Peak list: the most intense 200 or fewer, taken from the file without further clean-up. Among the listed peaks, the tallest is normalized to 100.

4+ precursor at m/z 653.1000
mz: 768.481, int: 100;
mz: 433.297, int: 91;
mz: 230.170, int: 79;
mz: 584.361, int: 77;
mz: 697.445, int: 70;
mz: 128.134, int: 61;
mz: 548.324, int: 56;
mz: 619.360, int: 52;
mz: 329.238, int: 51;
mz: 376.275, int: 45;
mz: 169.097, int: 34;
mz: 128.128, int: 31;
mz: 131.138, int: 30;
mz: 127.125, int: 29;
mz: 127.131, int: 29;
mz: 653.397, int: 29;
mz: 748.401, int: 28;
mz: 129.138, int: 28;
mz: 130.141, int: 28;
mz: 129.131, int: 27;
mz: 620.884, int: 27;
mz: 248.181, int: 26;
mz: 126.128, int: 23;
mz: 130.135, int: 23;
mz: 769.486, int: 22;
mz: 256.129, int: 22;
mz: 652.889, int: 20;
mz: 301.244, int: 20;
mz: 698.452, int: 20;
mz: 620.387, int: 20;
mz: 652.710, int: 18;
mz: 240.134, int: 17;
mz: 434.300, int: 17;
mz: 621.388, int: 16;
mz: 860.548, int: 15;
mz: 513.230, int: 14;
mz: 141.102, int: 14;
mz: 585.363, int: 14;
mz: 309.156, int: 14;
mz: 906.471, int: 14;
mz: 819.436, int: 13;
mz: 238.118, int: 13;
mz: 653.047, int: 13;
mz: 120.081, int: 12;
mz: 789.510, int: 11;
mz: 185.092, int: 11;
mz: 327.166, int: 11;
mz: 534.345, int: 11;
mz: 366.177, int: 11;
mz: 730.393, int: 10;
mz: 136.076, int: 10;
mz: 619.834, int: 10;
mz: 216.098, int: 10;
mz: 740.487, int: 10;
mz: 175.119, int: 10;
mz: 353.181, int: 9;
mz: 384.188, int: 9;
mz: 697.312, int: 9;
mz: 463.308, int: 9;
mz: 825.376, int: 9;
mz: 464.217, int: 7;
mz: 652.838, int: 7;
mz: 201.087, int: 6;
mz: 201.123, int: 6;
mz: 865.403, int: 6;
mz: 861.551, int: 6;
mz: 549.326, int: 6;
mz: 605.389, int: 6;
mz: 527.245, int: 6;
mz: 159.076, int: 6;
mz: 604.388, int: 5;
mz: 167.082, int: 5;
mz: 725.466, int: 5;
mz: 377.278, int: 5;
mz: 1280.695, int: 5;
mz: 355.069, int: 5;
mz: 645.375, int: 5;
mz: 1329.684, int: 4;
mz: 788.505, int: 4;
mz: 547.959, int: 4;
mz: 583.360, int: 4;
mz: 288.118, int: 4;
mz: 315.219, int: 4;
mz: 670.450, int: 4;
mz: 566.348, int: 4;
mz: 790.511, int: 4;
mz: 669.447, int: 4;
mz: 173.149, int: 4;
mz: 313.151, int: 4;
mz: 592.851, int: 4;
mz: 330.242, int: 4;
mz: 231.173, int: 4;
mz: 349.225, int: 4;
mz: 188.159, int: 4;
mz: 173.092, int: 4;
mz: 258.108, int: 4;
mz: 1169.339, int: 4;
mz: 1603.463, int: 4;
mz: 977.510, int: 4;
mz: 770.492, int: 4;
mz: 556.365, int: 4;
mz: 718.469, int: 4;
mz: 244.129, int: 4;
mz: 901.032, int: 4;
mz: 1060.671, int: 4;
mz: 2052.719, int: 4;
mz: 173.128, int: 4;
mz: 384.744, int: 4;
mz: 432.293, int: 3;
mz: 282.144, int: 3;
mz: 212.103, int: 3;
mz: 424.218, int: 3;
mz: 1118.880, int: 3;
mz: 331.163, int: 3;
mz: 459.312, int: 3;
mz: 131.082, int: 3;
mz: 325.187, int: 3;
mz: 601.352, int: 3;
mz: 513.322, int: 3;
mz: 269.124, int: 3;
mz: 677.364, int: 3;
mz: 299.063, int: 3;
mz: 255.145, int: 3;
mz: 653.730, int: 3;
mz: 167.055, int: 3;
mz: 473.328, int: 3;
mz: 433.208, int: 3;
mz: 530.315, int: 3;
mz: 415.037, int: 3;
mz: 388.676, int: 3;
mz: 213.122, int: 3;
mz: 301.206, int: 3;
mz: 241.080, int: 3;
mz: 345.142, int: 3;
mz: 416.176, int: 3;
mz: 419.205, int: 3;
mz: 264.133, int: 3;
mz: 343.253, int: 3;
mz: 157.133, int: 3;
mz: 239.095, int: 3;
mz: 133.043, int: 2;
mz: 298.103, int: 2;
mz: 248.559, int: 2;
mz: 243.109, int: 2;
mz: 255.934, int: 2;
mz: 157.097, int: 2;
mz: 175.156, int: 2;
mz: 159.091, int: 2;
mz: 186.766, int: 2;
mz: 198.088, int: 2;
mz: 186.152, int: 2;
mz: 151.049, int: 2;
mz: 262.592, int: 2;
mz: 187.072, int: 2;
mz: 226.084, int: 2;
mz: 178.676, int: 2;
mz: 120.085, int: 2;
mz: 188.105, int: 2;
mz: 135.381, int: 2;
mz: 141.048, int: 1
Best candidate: [+229.1629]-VPSALAPASQEPSPAASAEADGK[+229.1629] (prob. 0.99)
Molecular formula: C107[13C]8H187N27[15N]2O39
Precursor error: -1.6 ppm
Share of listed intensity explained: 72%
From protein: Dynamin-1-like protein (DNM1L, O00429)
Protein positions: 536-558
Neutral mass: 2608.371 Da
Interpreted peaks:
mz,ion
126.128,tag reporter
127.125,tag reporter
127.131,tag reporter
128.128,tag reporter
128.134,tag reporter
129.131,tag reporter
129.138,tag reporter
130.135,tag reporter
130.141,tag reporter
131.082,int(SA-CO)
131.138,tag reporter
141.102,int(AP-CO)
157.097,int(PS-CO)
159.076,int(SA)
167.082,int(PS-H2O)
169.097,int(AP)
173.092,int(AE-CO)
185.092,int(PS)
187.072,int(AD)
198.088,int(SQ-H2O)
201.087,int(AE)
216.098,int(SQ)
230.170,cleaved tag
231.173,cleaved tag+i
238.118,int(PSA-H2O)
240.134,int(APA)
256.129,int(PSA)
258.108,int(QE)
264.133,int(PSP-H2O)
282.144,int(PSP)
288.118,int(SAE)
301.244,a1
327.166,int(APAS)
329.238,b1
330.242,b1+i
345.142,int(SQE)
353.181,int(PSPA)
376.275,y1
377.278,y1+i
384.188,int(PASQ)
416.176,int(ASQE)
424.218,int(PSPAA)
433.297,y2
434.300,y2+i
513.230,int(PASQE)
513.322,b3
527.245,int(PAASAE)
530.315,y3-H2O
548.324,y3
549.326,y3+i
556.365,a4
566.348,b4-H2O
584.361,b4
585.363,b4+i
601.352,y4-H2O
619.360,y4
669.447,a5
697.445,b5
698.452,b5+i
730.393,y5-H2O
740.487,a6
748.401,y5
768.481,b6
769.486,b6+i
770.492,b6+2i
819.436,y6
906.471,y7
977.510,y8
1280.695,b11
1329.684,y12

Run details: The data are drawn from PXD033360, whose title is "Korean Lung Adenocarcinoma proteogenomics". Sample origin: Homo sapiens. Sample details: material: lung tissue; clinical group: never-smoker lung adenocarcinoma without EGFR or ALK alteration; extract: tryptic peptides, high-pH reversed-phase fraction, global proteome; fraction: 13. Digested with trypsin. MS instrument: Q Exactive | fragmentation: HCD.